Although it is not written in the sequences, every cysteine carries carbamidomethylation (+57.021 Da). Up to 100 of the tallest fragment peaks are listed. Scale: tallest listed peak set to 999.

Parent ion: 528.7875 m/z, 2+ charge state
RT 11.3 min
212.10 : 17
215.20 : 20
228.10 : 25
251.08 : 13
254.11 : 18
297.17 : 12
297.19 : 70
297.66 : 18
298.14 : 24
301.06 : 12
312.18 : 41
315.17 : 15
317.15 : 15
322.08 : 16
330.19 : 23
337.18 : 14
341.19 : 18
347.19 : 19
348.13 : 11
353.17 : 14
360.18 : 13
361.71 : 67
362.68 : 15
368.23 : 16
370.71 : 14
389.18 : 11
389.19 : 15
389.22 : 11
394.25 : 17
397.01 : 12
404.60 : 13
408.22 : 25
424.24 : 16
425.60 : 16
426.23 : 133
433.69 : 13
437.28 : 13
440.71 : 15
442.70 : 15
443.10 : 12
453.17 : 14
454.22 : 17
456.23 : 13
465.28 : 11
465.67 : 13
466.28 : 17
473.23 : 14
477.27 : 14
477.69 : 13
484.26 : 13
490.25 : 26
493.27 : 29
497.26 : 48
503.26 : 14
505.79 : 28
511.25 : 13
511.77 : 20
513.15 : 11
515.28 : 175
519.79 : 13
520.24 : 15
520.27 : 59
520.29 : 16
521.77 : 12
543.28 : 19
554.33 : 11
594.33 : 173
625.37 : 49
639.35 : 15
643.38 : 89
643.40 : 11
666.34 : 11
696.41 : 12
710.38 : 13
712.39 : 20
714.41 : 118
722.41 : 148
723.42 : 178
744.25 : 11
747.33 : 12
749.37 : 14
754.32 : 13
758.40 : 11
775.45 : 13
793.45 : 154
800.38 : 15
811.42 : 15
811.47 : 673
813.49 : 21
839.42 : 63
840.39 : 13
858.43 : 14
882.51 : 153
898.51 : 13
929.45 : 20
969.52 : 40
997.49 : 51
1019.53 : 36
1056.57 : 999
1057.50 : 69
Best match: SSAPAKPAEKA (0.99)
PTMs: none | Chemical formula: C45H77N13O16 | Mass error: -0.6 ppm | Explained intensity: 63% | Cleavages seen: 10 of 10 | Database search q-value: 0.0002 | Organism: Caulobacter vibrioides | Precursor neutral mass: 1055.560 Da
Identified fragments: 1056.57 prec; 811.47 y(8); 515.28 y(5); 594.33 PAKPAE internal; 793.45 y(8)-18; 882.51 y(9); 714.41 y(7); 643.38 y(6); 297.19 PAK internal; 839.42 b(9); 520.27 prec-17^2+; 625.37 y(6)-18; 497.26 y(5)-18; 969.52 y(10); 228.10 b(3)-18; 298.14 PAE internal; 347.19 y(3); 394.25 PAKP internal; 368.23 APAK internal; 639.35 b(7); 710.38 b(8); 484.26 b(10)^2+; 696.41 y(7)-18; 465.28 PAKPA internal

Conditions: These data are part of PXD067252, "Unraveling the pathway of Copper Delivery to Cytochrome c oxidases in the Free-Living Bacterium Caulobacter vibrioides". Origin (species): Caulobacter vibrioides NA1000. Conditions of this sample: strain: NA1000; material: whole cells. Digest: trypsin. Spectrometer: timsTOF Pro.